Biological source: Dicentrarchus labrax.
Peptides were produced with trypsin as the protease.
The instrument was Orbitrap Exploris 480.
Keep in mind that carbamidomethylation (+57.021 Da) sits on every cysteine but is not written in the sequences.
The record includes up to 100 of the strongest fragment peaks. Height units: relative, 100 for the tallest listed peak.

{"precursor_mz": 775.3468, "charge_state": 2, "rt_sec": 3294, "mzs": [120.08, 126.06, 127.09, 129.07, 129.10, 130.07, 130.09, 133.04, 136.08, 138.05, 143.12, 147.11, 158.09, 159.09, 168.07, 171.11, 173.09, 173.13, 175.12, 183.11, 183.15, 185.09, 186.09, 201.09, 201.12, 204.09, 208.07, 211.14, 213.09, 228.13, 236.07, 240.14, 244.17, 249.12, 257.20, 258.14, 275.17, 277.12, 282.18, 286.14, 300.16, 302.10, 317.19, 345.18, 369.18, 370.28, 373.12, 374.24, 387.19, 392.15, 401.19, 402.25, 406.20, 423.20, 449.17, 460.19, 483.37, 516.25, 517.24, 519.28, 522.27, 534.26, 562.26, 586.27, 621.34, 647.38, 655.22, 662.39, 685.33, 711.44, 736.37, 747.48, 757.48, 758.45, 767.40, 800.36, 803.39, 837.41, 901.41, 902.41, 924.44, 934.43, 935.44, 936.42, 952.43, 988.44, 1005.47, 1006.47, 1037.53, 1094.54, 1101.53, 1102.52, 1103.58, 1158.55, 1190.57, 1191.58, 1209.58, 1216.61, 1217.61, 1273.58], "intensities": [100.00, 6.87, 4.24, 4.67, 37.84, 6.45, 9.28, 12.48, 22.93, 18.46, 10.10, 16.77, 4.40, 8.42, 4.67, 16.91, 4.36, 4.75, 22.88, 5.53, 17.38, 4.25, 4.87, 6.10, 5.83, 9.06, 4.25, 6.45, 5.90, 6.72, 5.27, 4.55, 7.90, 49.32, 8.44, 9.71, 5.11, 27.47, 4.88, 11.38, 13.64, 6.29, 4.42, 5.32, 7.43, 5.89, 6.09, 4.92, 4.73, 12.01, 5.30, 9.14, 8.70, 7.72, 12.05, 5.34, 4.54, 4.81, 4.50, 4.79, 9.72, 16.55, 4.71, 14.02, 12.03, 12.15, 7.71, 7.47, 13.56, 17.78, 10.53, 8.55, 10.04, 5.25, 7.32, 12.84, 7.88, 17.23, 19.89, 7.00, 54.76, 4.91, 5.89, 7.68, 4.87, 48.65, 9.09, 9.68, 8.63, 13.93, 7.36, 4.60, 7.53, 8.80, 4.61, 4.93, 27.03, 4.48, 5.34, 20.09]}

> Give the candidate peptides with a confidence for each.
FEDGLSTDVYTM(+15.99)R
Estimated probability: 99%

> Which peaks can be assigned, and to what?
Imm-F at 120.08; Imm-Y at 136.08; y1-17 at 158.09; y1 at 175.12; internal GLS-18 at 240.14; a2 at 249.12; internal GLS at 258.14; b2 at 277.12; internal DGL at 286.14; internal EDG at 302.10; b3 at 392.15; y3 at 423.20; b4 at 449.17; y4 at 586.27; y5-64 at 621.34; y5 at 685.33; y6-64 at 736.37; y6 at 800.36; y7-64 at 837.41; y7 at 901.41; y8-64 at 924.44; y8 at 988.44; y9-64 at 1037.53; y10-64 at 1094.54; y9 at 1101.53; y10 at 1158.55; y11-64 at 1209.58; y11 at 1273.58
Likely also present: VAEVCPDCSSPIAMDNAEVQK/3 at m/z 774.01, with y1 at 147.11; b2 at 171.11; y2 at 275.17; b3 at 300.16; y3 at 374.24; y7 at 803.39; y8 at 934.43; y9 at 1005.47